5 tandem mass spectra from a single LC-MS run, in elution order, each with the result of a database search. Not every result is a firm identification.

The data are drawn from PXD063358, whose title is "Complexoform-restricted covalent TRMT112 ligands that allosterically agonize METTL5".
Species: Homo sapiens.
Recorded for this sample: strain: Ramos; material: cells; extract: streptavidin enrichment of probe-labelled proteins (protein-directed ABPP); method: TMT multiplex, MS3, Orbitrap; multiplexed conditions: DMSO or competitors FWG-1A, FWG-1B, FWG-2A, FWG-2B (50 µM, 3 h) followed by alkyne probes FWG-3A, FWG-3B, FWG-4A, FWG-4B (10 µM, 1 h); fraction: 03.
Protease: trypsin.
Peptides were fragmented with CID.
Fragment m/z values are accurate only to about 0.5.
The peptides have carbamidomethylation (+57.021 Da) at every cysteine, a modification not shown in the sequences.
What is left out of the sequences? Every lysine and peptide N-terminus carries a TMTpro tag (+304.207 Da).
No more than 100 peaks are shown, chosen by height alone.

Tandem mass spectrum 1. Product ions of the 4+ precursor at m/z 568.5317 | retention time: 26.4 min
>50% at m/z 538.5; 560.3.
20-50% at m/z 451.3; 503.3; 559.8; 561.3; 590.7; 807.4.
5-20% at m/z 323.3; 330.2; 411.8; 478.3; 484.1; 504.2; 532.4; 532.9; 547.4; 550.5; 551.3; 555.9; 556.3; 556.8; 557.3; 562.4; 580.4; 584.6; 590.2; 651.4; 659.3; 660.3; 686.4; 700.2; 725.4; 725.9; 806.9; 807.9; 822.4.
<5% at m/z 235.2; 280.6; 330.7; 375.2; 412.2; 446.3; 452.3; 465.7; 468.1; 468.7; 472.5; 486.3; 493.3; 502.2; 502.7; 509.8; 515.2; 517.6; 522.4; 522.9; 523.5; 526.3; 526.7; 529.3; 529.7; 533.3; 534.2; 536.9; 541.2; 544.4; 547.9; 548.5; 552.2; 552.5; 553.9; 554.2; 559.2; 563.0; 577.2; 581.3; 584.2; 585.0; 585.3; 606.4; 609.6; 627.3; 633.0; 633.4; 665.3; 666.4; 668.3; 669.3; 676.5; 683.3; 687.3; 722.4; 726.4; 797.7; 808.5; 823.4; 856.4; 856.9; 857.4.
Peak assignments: no ion series assigned
Putative peptide: not identified

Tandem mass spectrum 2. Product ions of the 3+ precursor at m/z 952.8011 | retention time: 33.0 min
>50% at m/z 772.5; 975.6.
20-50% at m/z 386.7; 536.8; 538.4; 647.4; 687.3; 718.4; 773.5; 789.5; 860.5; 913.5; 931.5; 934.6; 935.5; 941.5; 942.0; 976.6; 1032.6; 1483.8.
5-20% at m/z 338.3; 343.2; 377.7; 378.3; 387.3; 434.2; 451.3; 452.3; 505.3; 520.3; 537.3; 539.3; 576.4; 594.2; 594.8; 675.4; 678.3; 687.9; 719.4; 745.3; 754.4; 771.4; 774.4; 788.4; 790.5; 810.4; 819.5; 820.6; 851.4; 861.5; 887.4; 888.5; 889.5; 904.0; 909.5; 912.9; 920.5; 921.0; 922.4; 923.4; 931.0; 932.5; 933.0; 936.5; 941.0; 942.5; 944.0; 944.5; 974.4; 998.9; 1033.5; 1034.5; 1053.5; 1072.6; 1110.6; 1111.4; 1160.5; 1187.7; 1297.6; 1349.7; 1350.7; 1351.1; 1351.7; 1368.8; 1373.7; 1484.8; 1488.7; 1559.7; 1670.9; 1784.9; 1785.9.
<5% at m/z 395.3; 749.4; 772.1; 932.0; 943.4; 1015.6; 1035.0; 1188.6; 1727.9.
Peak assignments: no ion series assigned
Putative peptide: unknown

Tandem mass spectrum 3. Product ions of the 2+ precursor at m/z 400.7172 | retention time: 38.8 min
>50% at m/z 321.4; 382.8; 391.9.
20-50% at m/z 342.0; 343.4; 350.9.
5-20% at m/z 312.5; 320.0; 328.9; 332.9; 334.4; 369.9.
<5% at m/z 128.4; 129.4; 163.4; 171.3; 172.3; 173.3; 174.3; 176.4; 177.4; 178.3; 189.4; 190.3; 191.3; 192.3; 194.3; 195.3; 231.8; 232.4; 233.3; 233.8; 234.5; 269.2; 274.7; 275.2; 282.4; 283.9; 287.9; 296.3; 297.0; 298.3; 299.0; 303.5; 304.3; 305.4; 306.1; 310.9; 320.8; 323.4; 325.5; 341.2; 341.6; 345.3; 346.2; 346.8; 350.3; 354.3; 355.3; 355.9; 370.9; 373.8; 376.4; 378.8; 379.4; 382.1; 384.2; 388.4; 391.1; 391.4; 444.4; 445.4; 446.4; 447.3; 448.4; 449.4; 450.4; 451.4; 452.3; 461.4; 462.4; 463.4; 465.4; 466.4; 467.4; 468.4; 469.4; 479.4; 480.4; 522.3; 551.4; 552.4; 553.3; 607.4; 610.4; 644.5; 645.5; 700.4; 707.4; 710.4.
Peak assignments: no ion series assigned
Putative peptide: unassigned

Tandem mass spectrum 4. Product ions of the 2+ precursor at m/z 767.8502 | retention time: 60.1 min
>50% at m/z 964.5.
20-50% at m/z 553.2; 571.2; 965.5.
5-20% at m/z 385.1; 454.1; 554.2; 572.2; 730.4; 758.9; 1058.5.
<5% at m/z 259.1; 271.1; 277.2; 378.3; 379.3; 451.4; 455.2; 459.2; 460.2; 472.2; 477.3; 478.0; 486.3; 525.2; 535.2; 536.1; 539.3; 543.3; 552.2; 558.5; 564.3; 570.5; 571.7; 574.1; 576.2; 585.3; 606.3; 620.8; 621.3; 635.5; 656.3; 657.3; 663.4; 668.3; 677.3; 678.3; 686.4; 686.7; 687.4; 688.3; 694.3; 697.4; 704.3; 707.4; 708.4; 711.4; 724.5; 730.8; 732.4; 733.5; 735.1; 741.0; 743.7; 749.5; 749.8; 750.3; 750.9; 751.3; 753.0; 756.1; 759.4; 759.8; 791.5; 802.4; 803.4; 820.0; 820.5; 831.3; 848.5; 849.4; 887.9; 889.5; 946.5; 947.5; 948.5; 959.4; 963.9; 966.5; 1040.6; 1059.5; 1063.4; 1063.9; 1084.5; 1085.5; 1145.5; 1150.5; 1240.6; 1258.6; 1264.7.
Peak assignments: no ion series assigned
Putative peptide: unidentified

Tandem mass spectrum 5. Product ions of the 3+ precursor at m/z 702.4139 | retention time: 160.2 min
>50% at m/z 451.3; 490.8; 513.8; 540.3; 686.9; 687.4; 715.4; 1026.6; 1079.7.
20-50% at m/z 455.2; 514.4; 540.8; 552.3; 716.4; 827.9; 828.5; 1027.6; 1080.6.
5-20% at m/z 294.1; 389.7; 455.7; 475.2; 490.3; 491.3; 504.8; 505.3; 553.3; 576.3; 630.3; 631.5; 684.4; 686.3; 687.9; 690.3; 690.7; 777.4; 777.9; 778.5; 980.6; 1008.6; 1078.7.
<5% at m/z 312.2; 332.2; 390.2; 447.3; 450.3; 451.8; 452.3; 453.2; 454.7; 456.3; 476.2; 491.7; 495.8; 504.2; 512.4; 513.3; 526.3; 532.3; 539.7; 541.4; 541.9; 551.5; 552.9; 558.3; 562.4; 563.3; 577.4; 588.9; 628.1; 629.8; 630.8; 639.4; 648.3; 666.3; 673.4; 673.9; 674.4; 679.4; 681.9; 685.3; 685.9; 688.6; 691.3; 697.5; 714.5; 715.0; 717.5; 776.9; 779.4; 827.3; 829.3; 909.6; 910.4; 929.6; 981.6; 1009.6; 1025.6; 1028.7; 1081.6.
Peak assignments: 451.3: y1, 552.3: y2, 715.4: y3, 828.5: y4, 1026.6: y6, 513.8: y6(2+), 563.3: y7(2+), 631.5: b3, 909.6: b5, 455.2: b5(2+), 980.6: b6, 490.8: b6(2+), 1079.7: b7, 540.3: b7(2+), 777.4: b11(2+), 827.9: b12(2+), 697.5: y3-H2O, 1008.6: y6-H2O, 504.8: y6-H2O(2+), 630.3: b9-H2O(2+), 686.9: b10-H2O(2+), 716.4: y3 M+1, 910.4: b5 M+1, 981.6: b6 M+1, 1027.6: y6 M+1, 1080.6: b7 M+1
Putative peptide: INVFMAVPTIYTK
Certainty: 0.99